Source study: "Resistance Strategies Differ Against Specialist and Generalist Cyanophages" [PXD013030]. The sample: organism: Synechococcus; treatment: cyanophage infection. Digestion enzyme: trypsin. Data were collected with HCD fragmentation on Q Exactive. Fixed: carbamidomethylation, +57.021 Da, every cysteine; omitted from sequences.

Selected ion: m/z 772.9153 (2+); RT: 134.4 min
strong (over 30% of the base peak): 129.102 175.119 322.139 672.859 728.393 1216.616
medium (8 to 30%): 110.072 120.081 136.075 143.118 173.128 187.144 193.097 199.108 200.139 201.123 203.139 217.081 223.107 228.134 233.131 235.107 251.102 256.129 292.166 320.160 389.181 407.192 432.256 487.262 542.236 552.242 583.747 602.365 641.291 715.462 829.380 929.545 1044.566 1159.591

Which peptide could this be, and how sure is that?
1. SLKGDDDVLAVGLSR (almost certain)

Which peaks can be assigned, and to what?
173.13 a_2 | 175.12 y_1 | 201.12 b_2 | 228.13 internal-AVG | 432.26 y_4 | 602.37 y_6 | 672.86 y_13 2+ | 929.55 y_9 | 1044.57 y_10 | 1159.59 y_11 | 1216.62 y_12

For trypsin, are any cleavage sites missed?
Missed after K3; count 1.